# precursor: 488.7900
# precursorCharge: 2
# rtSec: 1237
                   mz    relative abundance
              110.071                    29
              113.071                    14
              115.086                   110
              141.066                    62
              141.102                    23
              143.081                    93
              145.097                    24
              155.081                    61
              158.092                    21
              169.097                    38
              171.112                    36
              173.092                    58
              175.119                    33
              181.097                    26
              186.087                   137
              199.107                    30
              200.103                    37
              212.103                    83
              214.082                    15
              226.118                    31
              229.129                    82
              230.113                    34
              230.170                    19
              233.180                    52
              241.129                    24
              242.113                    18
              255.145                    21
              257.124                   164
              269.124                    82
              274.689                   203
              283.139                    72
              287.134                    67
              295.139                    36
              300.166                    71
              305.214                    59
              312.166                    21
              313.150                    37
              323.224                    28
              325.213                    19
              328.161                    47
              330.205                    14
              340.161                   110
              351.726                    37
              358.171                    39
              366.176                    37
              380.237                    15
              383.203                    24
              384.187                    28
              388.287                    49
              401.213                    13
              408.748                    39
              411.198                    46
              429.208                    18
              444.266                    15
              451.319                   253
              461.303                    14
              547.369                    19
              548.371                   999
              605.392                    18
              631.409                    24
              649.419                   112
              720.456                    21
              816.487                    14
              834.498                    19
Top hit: AAGGATPK(tmtpro) (prob. 99%)
Mods: a TMTpro tag on K8 | Calculated mass: 975.5674 Da | Precursor mass error: -2.0 ppm | Share of listed intensity explained: 69% | Bonds covered: 6 of 7
What each peak is: y1 451.32, y2 548.37, y3 649.42, y4 720.46, y6 834.50, b2 143.08, b3 200.10, b4 257.12, b5 328.16, b6 429.21, y3-H2O 631.41, y4-H2O^2+ 351.73, y5-H2O^2+ 380.24, y6-H2O 816.49, y6-H2O^2+ 408.75, y7-H2O^2+ 444.27, b6-H2O 411.20, a2 115.09, a4 229.13, a5 300.17, a6 401.21, int(AT-CO) 145.10, int(AT-H2O) 155.08, int(TP-CO) 171.11, int(AT) 173.09, int(TP-H2O) 181.10, int(AGG) 186.09, int(TP) 199.11, int(GAT-H2O) 212.10, int(GAT) 230.11, int(GGAT) 287.13, whole tag 305.21

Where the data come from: Organism of origin: Homo sapiens. Enzyme: trypsin. Instrument: Orbitrap Exploris 480, HCD.